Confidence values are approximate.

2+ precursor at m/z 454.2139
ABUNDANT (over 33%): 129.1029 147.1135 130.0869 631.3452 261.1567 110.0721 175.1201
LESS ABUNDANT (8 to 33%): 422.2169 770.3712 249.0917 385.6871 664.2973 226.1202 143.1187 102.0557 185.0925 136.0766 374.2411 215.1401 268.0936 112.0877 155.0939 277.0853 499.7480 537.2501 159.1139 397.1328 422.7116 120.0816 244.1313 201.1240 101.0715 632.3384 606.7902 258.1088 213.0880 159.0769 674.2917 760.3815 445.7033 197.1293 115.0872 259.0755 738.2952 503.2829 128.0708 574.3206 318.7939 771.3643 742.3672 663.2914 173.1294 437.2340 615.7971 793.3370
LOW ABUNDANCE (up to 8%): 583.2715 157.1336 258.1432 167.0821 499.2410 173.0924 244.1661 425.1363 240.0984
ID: M(+15.99)EGAEINK (near certain)
PTMs: oxidation on M1
Chemical formula: C36H62N10O15S
Monoisotopic mass: 906.4117 Da
Intensity explained: 46%
Bonds covered: 7 of 7
Protein: Kinesin-like protein KIF2C (KIF2C, Q99661)
Measured neutral mass: 906.413 Da
Stretches of unproven order: none
Matched peaks:
129.1029  y1-H2O
147.1135  y1
130.0869  y1-NH3
631.3452  y6
261.1567  y2
422.2169  precursor-CH4SO++
249.0917  a2
102.0557  E immonium
374.2411  y3
277.0853  b2
244.1313  y2-NH3
258.1088  int. EGA
213.0880  b2-CH4SO
760.3815  y7
445.7033  precursor-NH3++
259.0755  b2-H2O
503.2829  y4
574.3206  y5
742.3672  y7-H2O
583.2715  b6-CH4SO
240.0984  int. EGA-H2O

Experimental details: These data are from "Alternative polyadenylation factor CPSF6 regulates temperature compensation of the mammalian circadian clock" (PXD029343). Species sampled: Homo sapiens. Conditions of this sample: strain: U-2 OS; material: cells. The sample was digested using trypsin. Tandem mass spectra were obtained on Q Exactive HF by means of HCD fragmentation.